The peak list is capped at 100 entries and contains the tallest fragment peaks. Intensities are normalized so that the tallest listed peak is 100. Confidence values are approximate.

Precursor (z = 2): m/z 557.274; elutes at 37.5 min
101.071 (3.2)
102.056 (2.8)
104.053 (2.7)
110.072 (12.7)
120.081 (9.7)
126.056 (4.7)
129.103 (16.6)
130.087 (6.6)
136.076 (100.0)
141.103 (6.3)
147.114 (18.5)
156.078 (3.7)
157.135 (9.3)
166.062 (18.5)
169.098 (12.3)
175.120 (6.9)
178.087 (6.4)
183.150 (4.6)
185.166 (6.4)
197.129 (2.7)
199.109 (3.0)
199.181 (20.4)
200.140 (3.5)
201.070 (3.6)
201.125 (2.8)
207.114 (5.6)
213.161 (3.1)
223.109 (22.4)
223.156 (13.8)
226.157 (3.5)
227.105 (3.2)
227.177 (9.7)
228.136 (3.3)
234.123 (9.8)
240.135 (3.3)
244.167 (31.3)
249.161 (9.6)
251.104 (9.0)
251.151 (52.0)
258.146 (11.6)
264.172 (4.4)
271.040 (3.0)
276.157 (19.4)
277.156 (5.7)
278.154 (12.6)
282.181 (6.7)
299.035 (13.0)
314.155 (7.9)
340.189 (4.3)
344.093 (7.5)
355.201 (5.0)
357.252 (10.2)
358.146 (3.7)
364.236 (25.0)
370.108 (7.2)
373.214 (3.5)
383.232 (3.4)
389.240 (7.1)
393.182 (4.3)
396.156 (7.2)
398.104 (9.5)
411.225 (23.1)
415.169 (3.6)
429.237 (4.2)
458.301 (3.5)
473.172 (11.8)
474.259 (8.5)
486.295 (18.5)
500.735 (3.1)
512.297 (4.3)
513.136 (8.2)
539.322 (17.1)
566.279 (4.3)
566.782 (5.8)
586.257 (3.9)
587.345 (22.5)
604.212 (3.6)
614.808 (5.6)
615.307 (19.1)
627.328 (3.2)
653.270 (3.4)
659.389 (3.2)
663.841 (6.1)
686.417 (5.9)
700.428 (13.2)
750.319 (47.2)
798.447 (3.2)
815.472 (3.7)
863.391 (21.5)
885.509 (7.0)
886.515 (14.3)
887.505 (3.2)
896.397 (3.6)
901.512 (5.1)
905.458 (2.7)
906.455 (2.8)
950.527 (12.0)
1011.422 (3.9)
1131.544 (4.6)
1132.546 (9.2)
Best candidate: IHLPMEDMK, near certain
Modified residues: none | Calculated mass: 1112.5358 Da | Share of listed intensity explained: 24% | Bonds covered: 7 of 8 | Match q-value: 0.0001 | Protein match: Small ribosomal subunit protein uS8m (MRPS8, Q03799) | Location: 99-107 | Protein's organism: Saccharomyces cerevisiae | Order not shown by the fragments: M5-E6
Fragment assignments: 147.114 = y1, 278.154 = y2, 393.182 = y3, 653.270 = y5, 750.319 = y6, 500.735 = y8²⁺, 251.151 = b2, 364.236 = b3, 129.103 = y1-H2O, 130.087 = y1-NH3, 223.156 = a2, 358.146 = internal PME, 473.172 = internal PMED, 604.212 = internal PMEDM, 102.056 = E immonium, 104.053 = M immonium, 110.072 = H immonium

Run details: The biological source of the sample is Saccharomyces cerevisiae. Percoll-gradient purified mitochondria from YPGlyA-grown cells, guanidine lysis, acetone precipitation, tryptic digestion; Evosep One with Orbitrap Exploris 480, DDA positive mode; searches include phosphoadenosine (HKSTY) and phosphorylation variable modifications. The sample: material: mitochondria; method: Orbitrap Exploris 480, DDA positive mode. Protein digestion was performed with trypsin.